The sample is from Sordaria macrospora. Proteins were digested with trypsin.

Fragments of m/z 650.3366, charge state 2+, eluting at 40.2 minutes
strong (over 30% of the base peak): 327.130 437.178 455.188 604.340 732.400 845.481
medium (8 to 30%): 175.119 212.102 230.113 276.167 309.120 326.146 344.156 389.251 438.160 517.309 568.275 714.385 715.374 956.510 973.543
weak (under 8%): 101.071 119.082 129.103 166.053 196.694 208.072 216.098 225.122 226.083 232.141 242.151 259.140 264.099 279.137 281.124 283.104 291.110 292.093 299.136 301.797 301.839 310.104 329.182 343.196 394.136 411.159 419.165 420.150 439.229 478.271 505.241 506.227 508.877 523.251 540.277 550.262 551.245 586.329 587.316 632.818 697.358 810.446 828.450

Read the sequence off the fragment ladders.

In neutral form, the 2+ precursor at m/z 650.3366 has a mass of 1298.659 Da.

y series read C-terminus first; origin at water plus a proton (19.018):
y1 175.119: +156.101 = R
y2 276.167: +101.048 = T
y3 389.251: +113.084 = L/I
y4 517.309: +128.058 = Q
y5 604.340: +87.031 = S
y6 732.400: +128.060 = Q
y7 845.481: +113.081 = L/I
y8 973.543: +128.062 = Q
From the last y ion up to MH+: 326.12 = possibly Y + Y

With a proton (1.007) as the starting point, the b ladder from the N-terminus reads:
b(n) 226.083: +225.076 = an open gap
b(n) 327.130: +101.047 = T
b(n) 455.188: +128.058 = Q
b(n) 568.275: +113.087 = L/I

Sequence with mass gaps: {225.076}TQLQSQLTR. L stands for leucine or isoleucine, which have the same mass.

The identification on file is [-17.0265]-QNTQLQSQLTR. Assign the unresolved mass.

225.076 = [-17.0265]-QN (calculated 225.075)
Calculated mass 1298.658 Da; observed 1298.659 Da.

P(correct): 0.99
Labelled peaks:
- 175.119: y1
- 276.167: y2
- 389.251: y3
- 517.309: y4
- 604.340: y5
- 732.400: y6
- 845.481: y7
- 973.543: y8
- 226.083: b2
- 327.130: b3
- 455.188: b4
- 568.275: b5
- 259.140: y2-NH3
- 586.329: y5-H2O
- 587.316: y5-NH3
- 714.385: y6-H2O
- 715.374: y6-NH3
- 828.450: y7-NH3
- 956.510: y8-NH3
- 478.271: y8-H2O^2
- 208.072: b2-H2O
- 309.120: b3-H2O
- 310.104: b3-NH3
- 437.178: b4-H2O
- 438.160: b4-NH3
- 550.262: b5-H2O
- 551.245: b5-NH3
- 299.136: a3
- 540.277: a5
- 212.102: TQ-H2O internal
- 216.098: NT internal
- 230.113: TQ internal
- 242.151: QL internal
- 326.146: NTQ-H2O internal
- 329.182: LQS internal
- 343.196: TQL internal
- 344.156: NTQ internal
- 101.071: Q immonium